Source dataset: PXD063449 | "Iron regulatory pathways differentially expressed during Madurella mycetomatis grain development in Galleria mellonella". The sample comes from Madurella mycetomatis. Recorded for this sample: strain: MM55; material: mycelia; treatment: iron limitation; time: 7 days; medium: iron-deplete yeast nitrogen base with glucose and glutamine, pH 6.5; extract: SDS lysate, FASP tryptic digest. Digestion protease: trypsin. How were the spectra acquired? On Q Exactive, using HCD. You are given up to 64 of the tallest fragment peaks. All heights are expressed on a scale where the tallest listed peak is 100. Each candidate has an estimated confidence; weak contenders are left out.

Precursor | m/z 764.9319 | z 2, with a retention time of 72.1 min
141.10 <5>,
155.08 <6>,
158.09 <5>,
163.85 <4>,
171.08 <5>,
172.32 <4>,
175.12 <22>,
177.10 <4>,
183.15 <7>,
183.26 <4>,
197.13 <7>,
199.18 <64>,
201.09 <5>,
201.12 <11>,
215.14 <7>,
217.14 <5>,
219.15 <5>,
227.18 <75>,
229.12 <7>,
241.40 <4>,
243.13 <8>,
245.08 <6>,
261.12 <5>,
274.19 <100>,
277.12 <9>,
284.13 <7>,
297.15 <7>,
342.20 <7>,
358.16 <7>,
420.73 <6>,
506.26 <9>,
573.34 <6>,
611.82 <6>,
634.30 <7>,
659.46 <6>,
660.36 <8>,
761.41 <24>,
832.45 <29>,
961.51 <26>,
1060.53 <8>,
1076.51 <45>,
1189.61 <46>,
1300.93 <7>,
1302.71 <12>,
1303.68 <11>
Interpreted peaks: 175.12 (y1) | 274.19 (y2) | 573.34 (y5) | 660.36 (y6) | 761.41 (y7) | 832.45 (y8) | 1189.61 (y11) | 227.18 (b2) | 158.09 (y1-NH3) | 199.18 (a2) | 201.09 (int EA) | 201.12 (int LD-CO) | 229.12 (int LD) | 245.08 (int DE) | 342.20 (int ILD) | 358.16 (int LDE)
Match: ILILDEATSAIDVR
How sure: 99%
Alternative assignments: -
Modifications: none | Molecular formula: C67H117N17O23 | Bonds covered: 8 of 13 | Protein's organism: Madurella mycetomatis | Residues whose order the peaks leave open: L4-E6, A10-D12